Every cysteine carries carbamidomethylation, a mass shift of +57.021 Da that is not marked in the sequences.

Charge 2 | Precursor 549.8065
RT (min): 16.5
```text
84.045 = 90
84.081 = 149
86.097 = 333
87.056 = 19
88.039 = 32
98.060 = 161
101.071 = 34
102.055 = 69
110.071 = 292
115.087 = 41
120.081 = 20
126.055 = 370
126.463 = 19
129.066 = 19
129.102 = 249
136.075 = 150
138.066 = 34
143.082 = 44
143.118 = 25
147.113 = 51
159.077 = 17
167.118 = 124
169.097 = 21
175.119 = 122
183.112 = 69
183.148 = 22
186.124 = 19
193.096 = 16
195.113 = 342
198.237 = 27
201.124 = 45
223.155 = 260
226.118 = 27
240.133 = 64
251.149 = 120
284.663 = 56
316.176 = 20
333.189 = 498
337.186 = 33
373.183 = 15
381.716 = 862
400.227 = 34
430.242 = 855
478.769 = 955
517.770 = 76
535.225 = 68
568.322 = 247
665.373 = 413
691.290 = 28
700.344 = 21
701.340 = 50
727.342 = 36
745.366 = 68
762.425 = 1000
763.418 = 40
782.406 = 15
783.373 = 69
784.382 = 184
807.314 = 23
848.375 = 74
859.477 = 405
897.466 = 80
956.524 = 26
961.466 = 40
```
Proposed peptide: AAPPPPPAPQR
Confidence: 99%
Precursor mass error: +0.2 ppm | Intensity explained: 64% | Cleavages seen: 7 of 10 | Source protein: Uncharacterized protein (SMACR_08133, A0A8S8ZDZ7) | Location: 1013-1023 | Observed mass: 1097.598 Da | Order not shown by the fragments: P7-A8, P9-Q10
Labelled peaks:
```text
84.045 = 90 imm(Q-NH3)
84.081 = 149 none
86.097 = 333 none
87.056 = 19 none
88.039 = 32 none
98.060 = 161 none
101.071 = 34 imm(Q)
102.055 = 69 none
110.071 = 292 none
115.087 = 41 a2
120.081 = 20 none
126.055 = 370 none
126.463 = 19 none
129.066 = 19 none
129.102 = 249 none
136.075 = 150 none
138.066 = 34 none
143.082 = 44 b2
143.118 = 25 none
147.113 = 51 none
159.077 = 17 none
167.118 = 124 PP-CO internal
169.097 = 21 AP internal
175.119 = 122 y1
183.112 = 69 none
183.148 = 22 none
186.124 = 19 none
193.096 = 16 none
195.113 = 342 PP internal
198.237 = 27 none
201.124 = 45 none
223.155 = 260 none
226.118 = 27 PQ internal
240.133 = 64 b3
251.149 = 120 none
284.663 = 56 y5(2+)
316.176 = 20 none
333.189 = 498 y6(2+)
337.186 = 33 b4
373.183 = 15 none
381.716 = 862 y7(2+)
400.227 = 34 y3
430.242 = 855 y8(2+)
478.769 = 955 y9(2+)
517.770 = 76 none
535.225 = 68 none
568.322 = 247 y5
665.373 = 413 y6
691.290 = 28 none
700.344 = 21 none
701.340 = 50 none
727.342 = 36 none
745.366 = 68 none
762.425 = 1000 y7
763.418 = 40 none
782.406 = 15 none
783.373 = 69 none
784.382 = 184 none
807.314 = 23 none
848.375 = 74 none
859.477 = 405 y8
897.466 = 80 none
956.524 = 26 y9
961.466 = 40 none
```

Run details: The material is from Sordaria macrospora. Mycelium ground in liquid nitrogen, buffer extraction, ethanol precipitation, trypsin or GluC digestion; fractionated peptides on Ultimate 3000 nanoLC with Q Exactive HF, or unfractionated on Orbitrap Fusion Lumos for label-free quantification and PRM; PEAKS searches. Sample conditions: strain: R19027 (wild type); genotype: wild type; genome: PRJNA391581; material: mycelium; time: 7 days; medium: BMM liquid medium; method: trypsin digestion, pH 8. Protein digestion was performed with trypsin.